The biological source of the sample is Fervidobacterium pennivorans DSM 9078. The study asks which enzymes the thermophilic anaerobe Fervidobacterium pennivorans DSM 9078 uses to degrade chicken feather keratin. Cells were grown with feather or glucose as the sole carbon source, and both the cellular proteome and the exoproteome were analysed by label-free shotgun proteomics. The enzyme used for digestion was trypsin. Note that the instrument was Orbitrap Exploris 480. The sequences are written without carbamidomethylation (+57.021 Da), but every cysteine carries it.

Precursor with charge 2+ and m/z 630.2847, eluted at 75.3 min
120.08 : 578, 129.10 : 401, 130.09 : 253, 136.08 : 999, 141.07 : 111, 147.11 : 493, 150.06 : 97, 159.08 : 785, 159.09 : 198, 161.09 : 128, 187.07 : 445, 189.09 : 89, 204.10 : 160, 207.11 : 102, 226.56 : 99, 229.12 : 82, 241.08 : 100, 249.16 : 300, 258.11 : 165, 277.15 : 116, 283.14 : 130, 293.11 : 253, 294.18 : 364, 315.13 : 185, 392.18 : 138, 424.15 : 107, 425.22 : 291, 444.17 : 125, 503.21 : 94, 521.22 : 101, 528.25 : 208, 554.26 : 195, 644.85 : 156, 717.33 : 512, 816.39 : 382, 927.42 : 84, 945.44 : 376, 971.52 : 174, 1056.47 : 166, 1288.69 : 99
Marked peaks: Imm-F at 120.08, y1-H2O at 129.10, y1-NH3 at 130.09, Imm-Y at 136.08, y1 at 147.11, a2 at 159.08, b2 at 187.07, EV internal at 229.12, QE internal at 258.11, y2-NH3 at 277.15, YE internal at 293.11, y2 at 294.18, b3 at 315.13, EVY internal at 392.18, YEM internal at 424.15, y3 at 425.22, b4 at 444.17, EVYE internal at 521.22, y8-H2O++ at 528.25, y4 at 554.26, y5 at 717.33, y6 at 816.39, y7-H2O at 927.42, y7 at 945.44, y8-NH3 at 1056.47
Best candidate: DAQEVYEMFK
Confidence in the match: 99%
Formula: C56H82N12O19S; Calculated mass: 1258.5540 Da; Explained intensity: 79%; Precursor neutral mass: 1258.555 Da; Stretches of unproven order: D1-A2